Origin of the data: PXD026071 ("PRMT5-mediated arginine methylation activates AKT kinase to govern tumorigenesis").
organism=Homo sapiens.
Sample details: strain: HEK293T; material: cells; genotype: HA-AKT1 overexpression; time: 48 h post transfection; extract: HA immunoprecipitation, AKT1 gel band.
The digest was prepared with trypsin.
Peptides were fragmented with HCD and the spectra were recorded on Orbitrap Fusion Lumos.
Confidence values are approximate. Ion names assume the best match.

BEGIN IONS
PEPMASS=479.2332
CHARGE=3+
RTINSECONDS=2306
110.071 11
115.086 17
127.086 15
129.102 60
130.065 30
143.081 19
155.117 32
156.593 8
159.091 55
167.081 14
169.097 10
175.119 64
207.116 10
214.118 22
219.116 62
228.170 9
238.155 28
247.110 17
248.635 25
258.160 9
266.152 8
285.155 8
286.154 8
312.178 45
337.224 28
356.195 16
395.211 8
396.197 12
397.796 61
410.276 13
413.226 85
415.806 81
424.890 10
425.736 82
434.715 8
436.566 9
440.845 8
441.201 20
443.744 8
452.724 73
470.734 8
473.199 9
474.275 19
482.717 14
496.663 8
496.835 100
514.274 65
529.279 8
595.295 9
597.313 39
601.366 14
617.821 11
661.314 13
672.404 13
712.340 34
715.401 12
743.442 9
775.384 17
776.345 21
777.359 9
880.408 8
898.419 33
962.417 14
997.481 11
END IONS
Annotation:
  110.071 immonium H
  156.593 y2^2
  159.091 immonium W
  175.119 y1
  207.116 y3^2
  219.116 a2
  247.110 b2
  248.635 y4-H2O^2
  312.178 y2
  395.211 y3-H2O
  396.197 y3-NH3
  410.276 b4-CH4SO
  413.226 y3
  473.199 y7-NH3^2
  474.275 b4
  514.274 y4
  529.279 internal KVWD
  595.295 y9^2
  597.313 y5-CH4SO
  661.314 y5
  712.340 y6-CH4SO
  775.384 b6
  776.345 y6
  898.419 y7-CH4SO
  962.417 y7
  997.481 y8-CH4SO
Interpretation: M(ox)VKVWDM(ox)TTHR (99%)
Chemical formula: C61H98N18O18S2; Error: +2.1 ppm; Intensity explained: 44%; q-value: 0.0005; Protein: GATOR2 complex protein WDR24 (WDR24, Q96S15); Precursor neutral mass: 1434.678 Da; Residues the ladder does not order: M1-V2, K3-V4